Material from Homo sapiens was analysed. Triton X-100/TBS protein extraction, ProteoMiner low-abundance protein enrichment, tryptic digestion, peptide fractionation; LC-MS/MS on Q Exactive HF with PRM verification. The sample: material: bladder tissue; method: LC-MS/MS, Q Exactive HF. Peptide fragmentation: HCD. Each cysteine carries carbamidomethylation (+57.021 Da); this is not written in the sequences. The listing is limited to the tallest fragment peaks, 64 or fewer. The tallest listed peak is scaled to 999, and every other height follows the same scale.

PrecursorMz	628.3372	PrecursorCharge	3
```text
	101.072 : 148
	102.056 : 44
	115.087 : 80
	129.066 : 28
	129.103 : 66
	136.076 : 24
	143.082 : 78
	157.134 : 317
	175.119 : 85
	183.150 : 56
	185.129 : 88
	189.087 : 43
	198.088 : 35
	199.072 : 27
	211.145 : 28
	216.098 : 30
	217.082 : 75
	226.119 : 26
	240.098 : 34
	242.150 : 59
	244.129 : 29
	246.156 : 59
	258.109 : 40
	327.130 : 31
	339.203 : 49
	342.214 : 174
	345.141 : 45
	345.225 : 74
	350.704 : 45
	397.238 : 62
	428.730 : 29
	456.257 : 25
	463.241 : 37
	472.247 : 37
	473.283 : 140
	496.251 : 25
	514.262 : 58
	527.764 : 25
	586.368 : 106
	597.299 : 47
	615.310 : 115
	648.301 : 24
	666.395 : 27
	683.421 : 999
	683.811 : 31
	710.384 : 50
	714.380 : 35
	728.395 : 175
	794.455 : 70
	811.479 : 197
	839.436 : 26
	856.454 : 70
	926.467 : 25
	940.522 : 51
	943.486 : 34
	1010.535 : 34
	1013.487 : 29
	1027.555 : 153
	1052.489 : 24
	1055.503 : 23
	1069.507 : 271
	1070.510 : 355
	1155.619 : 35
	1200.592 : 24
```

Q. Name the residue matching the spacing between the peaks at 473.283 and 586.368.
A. Gap of 113.085 observed, consistent with residue mass 113.084 for leucine or isoleucine (L/I).

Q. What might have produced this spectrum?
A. AADKQTLQSEQPLQVAR (confident)

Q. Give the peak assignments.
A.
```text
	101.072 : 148 Q immonium
	102.056 : 44 E immonium
	115.087 : 80 a2
	129.066 : 28 none
	129.103 : 66 none
	136.076 : 24 none
	143.082 : 78 b2
	157.134 : 317 none
	175.119 : 85 y1
	183.150 : 56 PL-CO internal
	185.129 : 88 none
	189.087 : 43 SE-CO internal
	198.088 : 35 QS-H2O internal
	199.072 : 27 SE-H2O internal
	211.145 : 28 PL internal
	216.098 : 30 QS internal
	217.082 : 75 SE internal
	226.119 : 26 QP internal
	240.098 : 34 b3-H2O
	242.150 : 59 LQ internal
	244.129 : 29 DK internal
	246.156 : 59 y2
	258.109 : 40 b3
	327.130 : 31 QSE-H2O internal
	339.203 : 49 QPL internal
	342.214 : 174 y6 2+
	345.141 : 45 QSE internal
	345.225 : 74 y3
	350.704 : 45 none
	397.238 : 62 none
	428.730 : 29 b8 2+
	456.257 : 25 y4-NH3
	463.241 : 37 b9-H2O 2+
	472.247 : 37 b9 2+
	473.283 : 140 y4
	496.251 : 25 b5-H2O
	514.262 : 58 b5
	527.764 : 25 b10-H2O 2+
	586.368 : 106 y5
	597.299 : 47 b6-H2O
	615.310 : 115 b6
	648.301 : 24 none
	666.395 : 27 y6-NH3
	683.421 : 999 y6
	683.811 : 31 none
	710.384 : 50 b7-H2O
	714.380 : 35 none
	728.395 : 175 b7
	794.455 : 70 y7-NH3
	811.479 : 197 y7
	839.436 : 26 none
	856.454 : 70 b8
	926.467 : 25 b9-NH3
	940.522 : 51 y8
	943.486 : 34 b9
	1010.535 : 34 y9-NH3
	1013.487 : 29 none
	1027.555 : 153 y9
	1052.489 : 24 none
	1055.503 : 23 b10-NH3
	1069.507 : 271 none
	1070.510 : 355 none
	1155.619 : 35 y10
	1200.592 : 24 b11
```

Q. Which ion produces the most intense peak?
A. It is y6 at m/z 683.421: the last 6 residues (PLQVAR), charge 1+.

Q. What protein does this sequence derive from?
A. 26S proteasome regulatory subunit 7 (PSMC2, P35998), residues 81 to 97.

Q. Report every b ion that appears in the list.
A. b2, b3, b5, b6, b7, b8, b9 and b11.

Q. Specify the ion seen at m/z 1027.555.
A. The annotation at m/z 1027.555 is y9, which stands for the last 9 residues (SEQPLQVAR), charge 1+.